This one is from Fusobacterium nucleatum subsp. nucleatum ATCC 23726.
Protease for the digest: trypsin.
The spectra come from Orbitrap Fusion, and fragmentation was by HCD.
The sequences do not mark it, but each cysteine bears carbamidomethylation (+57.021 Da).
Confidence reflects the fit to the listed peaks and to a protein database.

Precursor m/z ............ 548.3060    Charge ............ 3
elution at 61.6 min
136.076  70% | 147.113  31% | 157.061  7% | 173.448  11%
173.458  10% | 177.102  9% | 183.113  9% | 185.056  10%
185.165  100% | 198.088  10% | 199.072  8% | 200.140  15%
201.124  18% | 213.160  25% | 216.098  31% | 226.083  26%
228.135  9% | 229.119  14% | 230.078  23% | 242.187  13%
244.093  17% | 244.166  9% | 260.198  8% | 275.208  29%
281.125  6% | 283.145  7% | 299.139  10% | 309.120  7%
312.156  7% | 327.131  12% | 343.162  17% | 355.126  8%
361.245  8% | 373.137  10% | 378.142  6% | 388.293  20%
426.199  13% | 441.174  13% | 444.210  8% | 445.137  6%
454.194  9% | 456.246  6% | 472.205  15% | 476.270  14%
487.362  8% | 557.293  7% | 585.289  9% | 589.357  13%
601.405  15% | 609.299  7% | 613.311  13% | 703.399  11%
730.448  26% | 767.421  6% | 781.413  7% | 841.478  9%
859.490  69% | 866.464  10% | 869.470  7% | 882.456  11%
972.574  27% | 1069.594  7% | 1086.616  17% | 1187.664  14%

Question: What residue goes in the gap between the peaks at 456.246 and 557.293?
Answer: Measured gap 101.047 versus residue mass 101.048: a match to threonine (T).

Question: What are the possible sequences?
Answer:
1. IVENTNIEENVLKK [99%]

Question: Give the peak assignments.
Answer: 147.113 y1, 275.208 y2, 388.293 y3, 487.362 y4, 601.405 y5, 730.448 y6, 859.490 y7, 972.574 y8, 1086.616 y9, 1187.664 y10, 213.160 b2, 456.246 b4, 557.293 b5, 841.478 y7-H2O, 1069.594 y9-NH3, 185.165 a2, 198.088 internal NT-H2O, 200.140 internal NI-CO, 201.124 internal VE-CO, 216.098 internal NT, 226.083 internal EN-H2O, 228.135 internal NI, 229.119 internal VE, 242.187 internal LK, 244.093 internal EN, 343.162 internal VEN, 355.126 internal EEN-H2O, 373.137 internal EEN, 444.210 internal VENT, 472.205 internal EENV

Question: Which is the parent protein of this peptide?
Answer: peptidylprolyl isomerase (HMPREF0397_1431, D5RDZ6), residues 48 to 61.

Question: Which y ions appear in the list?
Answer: y1, y2, y3, y4, y5, y6, y7, y8, y9 and y10.